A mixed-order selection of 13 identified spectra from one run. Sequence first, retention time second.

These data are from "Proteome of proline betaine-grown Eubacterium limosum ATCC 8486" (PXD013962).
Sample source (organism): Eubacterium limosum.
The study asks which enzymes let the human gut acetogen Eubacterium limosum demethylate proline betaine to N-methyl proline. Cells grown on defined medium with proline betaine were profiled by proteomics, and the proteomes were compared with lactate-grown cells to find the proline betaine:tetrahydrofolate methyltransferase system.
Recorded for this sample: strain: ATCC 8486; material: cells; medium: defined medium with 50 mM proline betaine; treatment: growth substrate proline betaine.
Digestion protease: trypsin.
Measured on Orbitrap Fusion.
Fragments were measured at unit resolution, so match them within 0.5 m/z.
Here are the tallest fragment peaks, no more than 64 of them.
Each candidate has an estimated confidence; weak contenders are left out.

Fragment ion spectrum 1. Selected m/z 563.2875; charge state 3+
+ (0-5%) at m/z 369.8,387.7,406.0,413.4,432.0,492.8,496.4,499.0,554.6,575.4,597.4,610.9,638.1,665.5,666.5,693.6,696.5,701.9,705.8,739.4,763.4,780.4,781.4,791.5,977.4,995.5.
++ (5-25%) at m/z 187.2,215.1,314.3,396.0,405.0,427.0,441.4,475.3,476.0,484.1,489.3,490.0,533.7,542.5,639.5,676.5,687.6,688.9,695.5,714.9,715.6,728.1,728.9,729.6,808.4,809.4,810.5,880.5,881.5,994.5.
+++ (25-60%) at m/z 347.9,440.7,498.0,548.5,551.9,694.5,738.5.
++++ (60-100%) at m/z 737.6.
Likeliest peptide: DVAMHIAAANPTYVSK
P(correct): 99%
Annotated peaks:
496.4  y4
597.4  y5
694.5  y6
347.9  y6²⁺
808.4  y7
476.0  y9²⁺
701.9  y13²⁺
737.6  y14²⁺
215.1  b2
369.8  b7²⁺
809.4  b8
880.5  b9
994.5  b10
498.0  b10²⁺
728.1  b14²⁺
676.5  y6-H2O
187.2  a2
639.5  a6
405.0  y7²⁺ or b8²⁺
440.7  b9²⁺ or y8²⁺
695.5  y6+i
810.5  b8+i
881.5  b9+i
995.5  b10+i
Eluted at 24.8 min

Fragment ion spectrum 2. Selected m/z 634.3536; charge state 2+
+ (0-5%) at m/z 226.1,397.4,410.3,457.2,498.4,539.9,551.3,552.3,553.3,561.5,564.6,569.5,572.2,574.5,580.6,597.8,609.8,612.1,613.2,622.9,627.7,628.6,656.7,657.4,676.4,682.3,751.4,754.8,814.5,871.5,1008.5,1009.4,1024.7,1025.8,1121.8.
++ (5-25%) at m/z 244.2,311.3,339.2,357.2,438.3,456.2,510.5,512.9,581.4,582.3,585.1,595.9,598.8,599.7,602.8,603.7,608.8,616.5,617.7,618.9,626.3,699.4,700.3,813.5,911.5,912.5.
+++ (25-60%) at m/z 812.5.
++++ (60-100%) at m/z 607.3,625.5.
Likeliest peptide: ENIVINSTHIK
P(correct): 99%
Annotated peaks:
397.4  y3
498.4  y4
699.4  y6
812.5  y7
911.5  y8
1024.7  y9
512.9  y9²⁺
244.2  b2
357.2  b3
456.2  b4
569.5  b5
871.5  b8
1008.5  b9
682.3  y6-NH3
226.1  b2-H2O
339.2  b3-H2O
438.3  b4-H2O
551.3  b5-H2O
625.5  prec-H2O²⁺
457.2  b4+i
700.3  y6+i
813.5  y7+i
912.5  y8+i
Eluted at 21.5 min

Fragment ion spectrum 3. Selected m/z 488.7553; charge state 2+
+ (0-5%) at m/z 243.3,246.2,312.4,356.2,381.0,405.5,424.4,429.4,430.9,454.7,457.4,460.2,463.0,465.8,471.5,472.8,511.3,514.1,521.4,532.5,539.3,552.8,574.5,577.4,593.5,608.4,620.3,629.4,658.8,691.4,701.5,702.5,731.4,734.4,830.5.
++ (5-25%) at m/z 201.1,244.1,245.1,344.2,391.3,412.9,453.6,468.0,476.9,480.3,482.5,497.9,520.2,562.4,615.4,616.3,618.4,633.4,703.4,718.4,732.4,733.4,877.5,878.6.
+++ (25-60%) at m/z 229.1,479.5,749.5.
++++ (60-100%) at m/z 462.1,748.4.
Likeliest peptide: VEDIELMK
P(correct): 99%
Annotated peaks:
391.3  y3
520.2  y4
633.4  y5
748.4  y6
877.5  y7
229.1  b2
344.2  b3
830.5  b7
615.4  y5-H2O
731.4  y6-NH3
201.1  a2
479.5  prec-H2O²⁺
521.4  y4+i
749.5  y6+i
878.6  y7+i
Eluted at 24.7 min

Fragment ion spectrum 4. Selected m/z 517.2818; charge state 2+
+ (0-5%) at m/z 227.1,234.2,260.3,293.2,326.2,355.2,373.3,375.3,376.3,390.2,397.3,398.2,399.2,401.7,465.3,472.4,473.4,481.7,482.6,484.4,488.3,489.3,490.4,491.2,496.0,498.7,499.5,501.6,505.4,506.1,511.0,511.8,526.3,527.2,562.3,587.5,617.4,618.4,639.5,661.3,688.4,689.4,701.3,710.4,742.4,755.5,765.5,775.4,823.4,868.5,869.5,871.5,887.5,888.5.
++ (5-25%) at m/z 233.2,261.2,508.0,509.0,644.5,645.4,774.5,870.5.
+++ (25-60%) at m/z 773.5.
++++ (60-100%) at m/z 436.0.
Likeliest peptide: YPEGDVLLK
P(correct): 99%
Annotated peaks:
373.3  y3
472.4  y4
644.5  y6
773.5  y7
870.5  y8
436.0  y8²⁺
261.2  b2
390.2  b3
562.3  b5
887.5  b8
755.5  y7-H2O
233.2  a2
508.0  prec-H2O²⁺
473.4  y4+i
645.4  y6+i
871.5  y8+i
888.5  b8+i
Eluted at 25.3 min

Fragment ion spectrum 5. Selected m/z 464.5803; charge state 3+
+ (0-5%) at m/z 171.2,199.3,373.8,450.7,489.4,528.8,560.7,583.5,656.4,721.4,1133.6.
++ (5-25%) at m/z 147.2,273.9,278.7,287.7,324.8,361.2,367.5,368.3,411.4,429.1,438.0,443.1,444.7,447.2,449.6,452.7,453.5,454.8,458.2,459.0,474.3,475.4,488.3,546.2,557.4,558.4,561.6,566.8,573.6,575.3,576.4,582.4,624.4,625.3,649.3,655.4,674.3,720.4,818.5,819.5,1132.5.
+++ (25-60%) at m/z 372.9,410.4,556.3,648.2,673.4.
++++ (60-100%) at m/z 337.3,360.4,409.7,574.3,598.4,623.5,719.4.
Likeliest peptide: LMETVVAC(cam)DIIK
P(correct): 99%
Annotated peaks:
147.2  y1
488.3  y4
648.2  y5
324.8  y5²⁺
719.4  y6
360.4  y6²⁺
818.5  y7
409.7  y7²⁺
475.4  b4
673.4  b6
337.3  b6²⁺
372.9  b7²⁺
452.7  b8²⁺
1132.5  b10
566.8  b10²⁺
623.5  b11²⁺
556.3  b5-H2O
655.4  b6-H2O
574.3  b5 or y10²⁺
557.4  b5-H2O+i
649.3  y5+i
656.4  b6-H2O+i
674.3  b6+i
720.4  y6+i
1133.6  b10+i
Eluted at 30.1 min

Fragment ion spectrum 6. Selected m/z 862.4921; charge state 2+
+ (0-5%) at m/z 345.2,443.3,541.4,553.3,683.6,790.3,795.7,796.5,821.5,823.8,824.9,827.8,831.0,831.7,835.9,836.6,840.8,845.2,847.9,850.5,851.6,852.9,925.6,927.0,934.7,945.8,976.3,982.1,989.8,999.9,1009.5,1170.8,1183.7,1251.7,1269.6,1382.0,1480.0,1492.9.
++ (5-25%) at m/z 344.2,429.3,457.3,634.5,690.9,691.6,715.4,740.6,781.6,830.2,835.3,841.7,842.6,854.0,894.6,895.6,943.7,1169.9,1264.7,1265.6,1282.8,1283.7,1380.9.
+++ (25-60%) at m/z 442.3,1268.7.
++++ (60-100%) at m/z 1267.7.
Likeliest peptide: MLVIPNIIDSSVPIGR
P(correct): 99%
Annotated peaks:
442.3  y4
541.4  y5
715.4  y7
943.7  y9
1267.7  y12
634.5  y12²⁺
1380.9  y13
690.9  y13²⁺
1480.0  y14
740.6  y14²⁺
344.2  b3
457.3  b4
781.6  b7
894.6  b8
1009.5  b9
1183.7  b11
1282.8  b12
1492.9  b14
925.6  y9-H2O
1264.7  b12-H2O
429.3  a4
443.3  y4+i
895.6  b8+i
1265.6  b12-H2O+i
1268.7  y12+i
1283.7  b12+i
1382.0  y13+i
Eluted at 36.9 min

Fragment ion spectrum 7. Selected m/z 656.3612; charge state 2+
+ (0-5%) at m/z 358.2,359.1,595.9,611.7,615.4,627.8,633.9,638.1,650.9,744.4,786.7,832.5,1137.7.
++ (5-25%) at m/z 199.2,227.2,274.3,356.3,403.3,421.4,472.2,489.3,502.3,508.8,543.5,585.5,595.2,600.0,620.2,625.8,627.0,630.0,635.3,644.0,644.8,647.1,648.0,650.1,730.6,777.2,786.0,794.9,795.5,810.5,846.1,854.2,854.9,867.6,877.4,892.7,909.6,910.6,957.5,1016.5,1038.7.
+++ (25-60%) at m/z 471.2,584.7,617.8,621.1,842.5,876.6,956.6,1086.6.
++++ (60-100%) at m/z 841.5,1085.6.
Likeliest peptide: ILEDPEIVEVR
P(correct): 99%
Annotated peaks:
274.3  y2
403.3  y3
502.3  y4
615.4  y5
744.4  y6
841.5  y7
421.4  y7²⁺
956.6  y8
1085.6  y9
543.5  y9²⁺
600.0  y10²⁺
227.2  b2
356.3  b3
471.2  b4
810.5  b7
909.6  b8
1038.7  b9
1137.7  b10
199.2  a2
472.2  b4+i
842.5  y7+i
910.6  b8+i
957.5  y8+i
1086.6  y9+i
Eluted at 28.2 min

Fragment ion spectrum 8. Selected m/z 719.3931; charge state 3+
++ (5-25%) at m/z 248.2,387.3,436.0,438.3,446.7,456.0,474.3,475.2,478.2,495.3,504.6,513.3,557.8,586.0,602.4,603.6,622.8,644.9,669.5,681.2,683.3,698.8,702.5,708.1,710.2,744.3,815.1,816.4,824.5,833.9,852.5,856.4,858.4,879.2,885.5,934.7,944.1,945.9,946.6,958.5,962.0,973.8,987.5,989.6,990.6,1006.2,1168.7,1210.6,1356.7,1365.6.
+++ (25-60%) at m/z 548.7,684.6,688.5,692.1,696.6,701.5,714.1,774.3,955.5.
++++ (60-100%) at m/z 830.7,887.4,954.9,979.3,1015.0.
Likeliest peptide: KAAILNSANAAAANTTAKPETK
P(correct): 99%
Annotated peaks:
248.2  y2
474.3  y4
602.4  y5
774.3  y7
438.3  y8²⁺
989.6  y9
495.3  y9²⁺
830.7  y17²⁺
887.4  y18²⁺
979.3  y20²⁺
1015.0  y21²⁺
513.3  b11²⁺
548.7  b12²⁺
692.1  b15²⁺
954.9  b20²⁺ or b10
Eluted at 19.9 min

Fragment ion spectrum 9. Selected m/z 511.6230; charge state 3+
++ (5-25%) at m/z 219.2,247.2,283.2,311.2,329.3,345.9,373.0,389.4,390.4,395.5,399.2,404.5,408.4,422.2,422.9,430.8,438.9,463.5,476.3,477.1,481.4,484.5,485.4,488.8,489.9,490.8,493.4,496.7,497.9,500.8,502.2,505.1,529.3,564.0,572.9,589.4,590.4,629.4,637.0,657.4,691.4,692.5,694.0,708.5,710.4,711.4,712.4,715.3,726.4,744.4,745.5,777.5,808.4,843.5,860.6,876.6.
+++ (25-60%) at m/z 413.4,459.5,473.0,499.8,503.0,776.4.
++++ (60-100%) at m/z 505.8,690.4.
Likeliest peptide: KLSQAESVTSLLEK
P(correct): 99%
Annotated peaks:
389.4  y3
502.2  y4
589.4  y5
690.4  y6
345.9  y6²⁺
395.5  y7²⁺
876.6  y8
438.9  y8²⁺
503.0  y9²⁺
329.3  b3
657.4  b6
744.4  b7
373.0  b7²⁺
843.5  b8
422.2  b8²⁺
473.0  b9²⁺
572.9  b11²⁺
485.4  y4-NH3
311.2  b3-H2O
726.4  b7-H2O
413.4  b8-H2O²⁺
629.4  b12²⁺ or a6
694.0  b13²⁺ or y13-H2O²⁺
505.8  prec-H2O³⁺
590.4  y5+i
691.4  y6+i
Eluted at 26.1 min

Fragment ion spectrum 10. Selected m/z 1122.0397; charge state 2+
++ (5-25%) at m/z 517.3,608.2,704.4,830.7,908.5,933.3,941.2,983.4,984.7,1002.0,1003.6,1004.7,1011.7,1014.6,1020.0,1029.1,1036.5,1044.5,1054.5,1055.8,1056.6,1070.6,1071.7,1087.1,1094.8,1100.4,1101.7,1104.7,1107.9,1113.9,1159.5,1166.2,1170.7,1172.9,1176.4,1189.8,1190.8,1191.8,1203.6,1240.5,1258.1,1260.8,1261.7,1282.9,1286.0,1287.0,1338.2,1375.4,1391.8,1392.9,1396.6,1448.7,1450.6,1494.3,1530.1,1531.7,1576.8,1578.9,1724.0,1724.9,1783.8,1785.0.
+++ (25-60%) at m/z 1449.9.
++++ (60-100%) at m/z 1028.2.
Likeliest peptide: TSPYAFQGMAADGIELMLEAK
P(correct): 99%
Annotated peaks:
704.4  y6
1003.6  y9
1189.8  y11
1260.8  y12
1391.8  y13
1448.7  y14
1576.8  y15
1724.0  y16
1028.2  y19²⁺
983.4  b9
1054.5  b10
1240.5  b12
1783.8  b17
1036.5  b10-H2O
1004.7  y9+i
1261.7  y12+i
1785.0  b17+i
Eluted at 40.7 min

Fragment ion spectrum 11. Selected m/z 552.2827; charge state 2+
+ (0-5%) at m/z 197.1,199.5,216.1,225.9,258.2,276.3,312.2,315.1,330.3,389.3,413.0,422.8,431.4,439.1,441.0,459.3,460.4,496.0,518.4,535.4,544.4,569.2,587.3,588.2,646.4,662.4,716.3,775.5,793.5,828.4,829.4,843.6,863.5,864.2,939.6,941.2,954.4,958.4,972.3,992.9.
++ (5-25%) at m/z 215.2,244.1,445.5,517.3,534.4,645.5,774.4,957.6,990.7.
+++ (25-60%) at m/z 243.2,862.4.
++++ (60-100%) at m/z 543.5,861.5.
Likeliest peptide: IESEQQLEK
P(correct): 99%
Annotated peaks:
276.3  y2
389.3  y3
517.3  y4
645.5  y5
774.4  y6
861.5  y7
990.7  y8
243.2  b2
330.3  b3
459.3  b4
828.4  b7
957.6  b8
843.6  y7-H2O
939.6  b8-H2O
215.2  a2
543.5  prec-H2O²⁺
518.4  y4+i
646.4  y5+i
775.5  y6+i
862.4  y7+i
958.4  b8+i
Eluted at 18.7 min

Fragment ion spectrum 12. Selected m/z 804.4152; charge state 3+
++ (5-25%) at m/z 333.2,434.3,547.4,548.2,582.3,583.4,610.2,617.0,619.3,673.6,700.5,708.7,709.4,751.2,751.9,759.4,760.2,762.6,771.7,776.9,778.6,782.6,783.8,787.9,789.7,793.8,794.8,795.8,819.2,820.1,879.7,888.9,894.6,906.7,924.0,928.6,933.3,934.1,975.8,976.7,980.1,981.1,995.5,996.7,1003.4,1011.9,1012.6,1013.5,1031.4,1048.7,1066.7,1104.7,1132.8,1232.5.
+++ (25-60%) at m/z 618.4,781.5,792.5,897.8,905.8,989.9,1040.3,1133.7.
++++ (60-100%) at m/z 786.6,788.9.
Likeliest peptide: DAEAKLPDTAYGLATIYAITGEK
P(correct): 99%
Annotated peaks:
333.2  y3
434.3  y4
547.4  y5
618.4  y6
781.5  y7
894.6  y8
1066.7  y10
786.6  y15²⁺
1012.6  b10
1232.5  b12
617.0  b12²⁺
673.6  b13²⁺
759.4  b15²⁺
897.8  b17²⁺
933.3  b18²⁺
989.9  b19²⁺
1040.3  b20²⁺
924.0  b18-H2O²⁺
995.5  y9 or b10-NH3
1048.7  y20²⁺ or y10-H2O
548.2  y5+i
619.3  y6+i
Eluted at 36.3 min

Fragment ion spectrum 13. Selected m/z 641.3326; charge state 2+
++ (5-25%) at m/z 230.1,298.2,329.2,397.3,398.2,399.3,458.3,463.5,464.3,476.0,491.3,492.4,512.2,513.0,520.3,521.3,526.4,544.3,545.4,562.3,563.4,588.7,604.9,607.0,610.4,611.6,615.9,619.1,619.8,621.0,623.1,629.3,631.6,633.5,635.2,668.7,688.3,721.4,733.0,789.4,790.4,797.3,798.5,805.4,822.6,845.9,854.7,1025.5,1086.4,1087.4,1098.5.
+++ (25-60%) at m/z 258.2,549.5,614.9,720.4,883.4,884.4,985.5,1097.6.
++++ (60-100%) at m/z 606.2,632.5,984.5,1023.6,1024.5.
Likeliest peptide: ALITYSIDEEK
P(correct): 99%
Annotated peaks:
520.3  y4
720.4  y6
883.4  y7
984.5  y8
1097.6  y9
549.5  y9²⁺
606.2  y10²⁺
298.2  b3
399.3  b4
562.3  b5
258.2  y2-H2O
544.3  b5-H2O
632.5  prec-H2O²⁺
521.3  y4+i
545.4  b5-H2O+i
563.4  b5+i
721.4  y6+i
884.4  y7+i
985.5  y8+i
1098.5  y9+i
Eluted at 26.8 min